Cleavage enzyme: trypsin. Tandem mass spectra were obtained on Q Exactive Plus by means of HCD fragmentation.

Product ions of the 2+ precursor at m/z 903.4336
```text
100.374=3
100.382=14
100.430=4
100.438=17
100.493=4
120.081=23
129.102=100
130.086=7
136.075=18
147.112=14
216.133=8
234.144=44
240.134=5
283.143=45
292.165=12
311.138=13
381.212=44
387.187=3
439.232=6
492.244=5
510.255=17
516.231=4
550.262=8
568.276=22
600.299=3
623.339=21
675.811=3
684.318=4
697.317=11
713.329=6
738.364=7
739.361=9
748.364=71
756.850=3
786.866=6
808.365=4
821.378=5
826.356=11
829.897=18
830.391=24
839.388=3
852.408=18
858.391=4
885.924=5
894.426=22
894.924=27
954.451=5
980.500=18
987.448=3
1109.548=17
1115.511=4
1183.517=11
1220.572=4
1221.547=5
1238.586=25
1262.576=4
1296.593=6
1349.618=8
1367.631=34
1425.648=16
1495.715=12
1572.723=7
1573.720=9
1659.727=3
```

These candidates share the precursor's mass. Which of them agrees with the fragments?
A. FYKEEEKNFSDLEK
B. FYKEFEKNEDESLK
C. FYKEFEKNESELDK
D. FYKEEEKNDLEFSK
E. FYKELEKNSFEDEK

Option D: FYKEEEKNDLEFSK. The b and y ions that match come to 19 for A, 12 for B, 12 for C, 27 for D and 12 for E.

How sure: 99%
Identified fragments:
120.081: immonium F
129.102: y1-H2O
130.086: y1-NH3
136.075: immonium Y
147.112: y1
216.133: y2-H2O
234.144: y2
283.143: a2
292.165: internal YK
311.138: b2
381.212: y3
387.187: internal KEE
439.232: b3
492.244: y4-H2O
510.255: y4
516.231: internal KEEE
550.262: b4-H2O
568.276: b4
623.339: y5
675.811: y11-NH3(2+)
684.318: y11(2+)
697.317: b5
713.329: b11(2+)
738.364: y6
739.361: y12-H2O(2+)
748.364: y12(2+)
786.866: b12(2+)
821.378: b13-H2O(2+)
826.356: b6
829.897: y13(2+)
852.408: y7
894.426: parent-H2O(2+)
894.924: parent-NH3(2+)
954.451: b7
980.500: y8
1109.548: y9
1183.517: b9
1220.572: y10-H2O
1221.547: y10-NH3
1238.586: y10
1296.593: b10
1349.618: y11-H2O
1367.631: y11
1425.648: b11
1495.715: y12
1572.723: b12
1573.720: b12 M+1